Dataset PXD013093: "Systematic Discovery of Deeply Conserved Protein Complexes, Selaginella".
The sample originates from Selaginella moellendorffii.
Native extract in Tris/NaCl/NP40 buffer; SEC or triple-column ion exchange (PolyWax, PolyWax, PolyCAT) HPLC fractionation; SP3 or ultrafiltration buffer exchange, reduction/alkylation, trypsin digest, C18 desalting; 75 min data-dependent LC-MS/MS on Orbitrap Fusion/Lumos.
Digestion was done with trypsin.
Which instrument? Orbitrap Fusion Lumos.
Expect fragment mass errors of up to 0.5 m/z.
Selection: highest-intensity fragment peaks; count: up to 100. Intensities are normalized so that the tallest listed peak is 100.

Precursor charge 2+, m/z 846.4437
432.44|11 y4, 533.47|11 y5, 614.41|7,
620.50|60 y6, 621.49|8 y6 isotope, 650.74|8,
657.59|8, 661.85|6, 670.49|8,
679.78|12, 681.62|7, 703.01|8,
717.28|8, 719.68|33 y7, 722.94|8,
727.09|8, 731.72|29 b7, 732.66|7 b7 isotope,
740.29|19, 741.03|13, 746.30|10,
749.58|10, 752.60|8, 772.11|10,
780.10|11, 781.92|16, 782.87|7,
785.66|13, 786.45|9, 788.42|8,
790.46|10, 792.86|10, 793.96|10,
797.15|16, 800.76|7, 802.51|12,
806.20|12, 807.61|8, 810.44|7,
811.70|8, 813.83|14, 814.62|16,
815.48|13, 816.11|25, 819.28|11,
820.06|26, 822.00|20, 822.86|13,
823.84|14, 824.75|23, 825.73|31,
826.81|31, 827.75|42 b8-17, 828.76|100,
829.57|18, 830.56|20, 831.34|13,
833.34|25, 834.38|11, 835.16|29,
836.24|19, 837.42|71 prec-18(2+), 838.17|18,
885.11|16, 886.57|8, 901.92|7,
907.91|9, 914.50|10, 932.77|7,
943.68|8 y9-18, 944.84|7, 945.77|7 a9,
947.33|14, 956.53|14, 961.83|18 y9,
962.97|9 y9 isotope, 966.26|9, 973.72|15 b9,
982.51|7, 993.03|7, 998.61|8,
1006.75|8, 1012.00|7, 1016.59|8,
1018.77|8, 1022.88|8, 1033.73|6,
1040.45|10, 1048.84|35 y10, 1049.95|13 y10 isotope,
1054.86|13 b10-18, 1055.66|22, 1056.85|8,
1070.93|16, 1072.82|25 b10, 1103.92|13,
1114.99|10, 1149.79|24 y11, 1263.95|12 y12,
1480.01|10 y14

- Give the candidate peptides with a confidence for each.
  IVTDNTSIEVSTGLSR - 99%

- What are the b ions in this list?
  b7, b9 and b10.

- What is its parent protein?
  ATP-binding cassette transporter (SELMODRAFT_232616, D8RXL3), residues 1130 to 1145.